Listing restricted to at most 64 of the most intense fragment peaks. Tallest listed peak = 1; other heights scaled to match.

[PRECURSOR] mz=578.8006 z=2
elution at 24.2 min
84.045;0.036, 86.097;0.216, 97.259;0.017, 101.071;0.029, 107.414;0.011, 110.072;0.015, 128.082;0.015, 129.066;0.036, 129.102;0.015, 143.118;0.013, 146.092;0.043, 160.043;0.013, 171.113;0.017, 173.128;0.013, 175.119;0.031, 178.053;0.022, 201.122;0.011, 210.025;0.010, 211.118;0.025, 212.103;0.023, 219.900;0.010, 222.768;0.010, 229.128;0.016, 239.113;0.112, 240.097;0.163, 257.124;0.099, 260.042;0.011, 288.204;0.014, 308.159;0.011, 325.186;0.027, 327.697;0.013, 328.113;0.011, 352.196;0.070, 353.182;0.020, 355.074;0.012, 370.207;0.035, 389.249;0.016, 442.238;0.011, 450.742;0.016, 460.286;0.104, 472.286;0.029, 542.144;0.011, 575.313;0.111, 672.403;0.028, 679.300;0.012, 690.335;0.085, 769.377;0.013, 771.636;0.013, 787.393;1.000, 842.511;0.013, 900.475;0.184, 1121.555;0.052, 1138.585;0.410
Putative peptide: QQLPDDATLR
Est. probability: 99%
Elemental formula: C48H81N15O18
Precursor neutral mass: 1155.587 Da
Order not shown by the fragments: none
Ions assigned:
787.393,y7
86.097,immonium L/I
900.475,y8
240.097,b2-NH3
239.113,b2-H2O
575.313,y5
460.286,y4
257.124,b2
690.335,y6
352.196,b3-H2O
84.045,immonium Q-NH3
370.207,b3
175.119,y1
101.071,a1
353.182,b3-NH3
450.742,y8^2+
229.128,a2
389.249,y3
288.204,y2
769.377,y7-H2O
679.300,b6-H2O
328.113,int(PDD)

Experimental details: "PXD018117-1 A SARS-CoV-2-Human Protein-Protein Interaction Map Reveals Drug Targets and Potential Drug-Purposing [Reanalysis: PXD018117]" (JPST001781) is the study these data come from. The digesting enzyme was trypsin. Measured on Q Exactive Plus.